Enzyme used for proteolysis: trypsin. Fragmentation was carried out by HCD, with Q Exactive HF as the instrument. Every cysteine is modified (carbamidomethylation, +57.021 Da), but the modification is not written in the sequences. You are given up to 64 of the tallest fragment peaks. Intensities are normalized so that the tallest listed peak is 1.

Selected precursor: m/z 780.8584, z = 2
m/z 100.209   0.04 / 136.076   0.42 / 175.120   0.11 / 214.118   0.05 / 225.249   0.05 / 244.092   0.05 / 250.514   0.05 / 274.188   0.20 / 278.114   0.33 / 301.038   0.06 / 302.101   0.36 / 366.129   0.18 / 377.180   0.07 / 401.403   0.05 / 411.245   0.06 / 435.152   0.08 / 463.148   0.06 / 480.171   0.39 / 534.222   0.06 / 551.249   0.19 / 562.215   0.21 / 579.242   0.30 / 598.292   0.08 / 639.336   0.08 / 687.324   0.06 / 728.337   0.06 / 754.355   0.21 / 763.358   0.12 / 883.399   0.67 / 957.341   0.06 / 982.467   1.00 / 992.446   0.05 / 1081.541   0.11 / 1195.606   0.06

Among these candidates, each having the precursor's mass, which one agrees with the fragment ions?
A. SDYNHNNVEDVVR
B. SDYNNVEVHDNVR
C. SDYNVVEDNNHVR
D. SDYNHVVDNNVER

(C)
Matched b and y ion counts: 6 for A, 6 for B, 12 for C and 5 for D.

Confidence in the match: confident, 99%
Ion assignments:
982.467 → y8
883.399 → y7
136.076 → immonium Y
480.171 → b4
278.114 → int YN
579.242 → b5
562.215 → b5-NH3
754.355 → y6
274.188 → y2
551.249 → a5
366.129 → b3
175.120 → y1
1081.541 → y9
639.336 → y5
598.292 → y10++
377.180 → int YNV
463.148 → b4-NH3
411.245 → y3
728.337 → y12-H2O++
214.118 → int NV